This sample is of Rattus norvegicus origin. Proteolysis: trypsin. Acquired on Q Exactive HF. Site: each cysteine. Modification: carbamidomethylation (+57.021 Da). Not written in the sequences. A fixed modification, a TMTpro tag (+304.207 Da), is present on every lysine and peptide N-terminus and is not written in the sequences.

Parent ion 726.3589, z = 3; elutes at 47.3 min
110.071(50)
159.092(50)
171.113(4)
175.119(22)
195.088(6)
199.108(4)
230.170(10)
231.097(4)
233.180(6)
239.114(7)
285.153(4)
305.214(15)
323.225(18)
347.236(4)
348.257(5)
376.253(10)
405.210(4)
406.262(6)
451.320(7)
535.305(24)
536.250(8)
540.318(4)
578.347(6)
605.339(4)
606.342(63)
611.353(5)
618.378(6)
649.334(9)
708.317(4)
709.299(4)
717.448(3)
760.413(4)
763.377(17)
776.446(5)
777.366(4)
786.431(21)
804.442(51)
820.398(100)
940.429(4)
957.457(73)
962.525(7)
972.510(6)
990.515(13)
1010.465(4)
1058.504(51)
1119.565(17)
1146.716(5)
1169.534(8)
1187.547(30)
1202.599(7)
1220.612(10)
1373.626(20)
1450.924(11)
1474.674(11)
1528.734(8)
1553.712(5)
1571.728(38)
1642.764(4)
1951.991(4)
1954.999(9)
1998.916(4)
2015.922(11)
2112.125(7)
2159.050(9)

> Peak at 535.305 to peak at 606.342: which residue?
Between the peaks lies a gap of 71.037, matching alanine (A), for which the residue mass is 71.037.

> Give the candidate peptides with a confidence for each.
{"TEAPTWETHGNLMTER": "99%"}

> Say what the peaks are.
175.119: y1 | 405.210: y3 | 536.250: y4 | 649.334: y5 | 763.377: y6 | 820.398: y7 | 957.457: y8 | 1058.504: y9 | 1187.547: y10 | 1373.626: y11 | 1474.674: y12 | 1571.728: y13 | 1642.764: y14 | 406.262: b1 | 535.305: b2 | 606.342: b3 | 804.442: b5 | 990.515: b6 | 1119.565: b7 | 1220.612: b8 | 1528.734: b11 | 940.429: y8-NH3 | 1169.534: y10-H2O | 1553.712: y13-H2O | 777.366: y13-H2O²⁺ | 786.431: b5-H2O | 972.510: b6-H2O | 1202.599: b8-H2O | 578.347: a3 | 776.446: a5 | 962.525: a6 | 171.113: int PT-CO | 195.088: int HG | 199.108: int PT | 231.097: int ET | 239.114: int TH | 285.153: int GNL | 110.071: imm H | 159.092: imm W | 305.214: whole tag

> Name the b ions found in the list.
b1, b2, b3, b5, b6, b7, b8 and b11.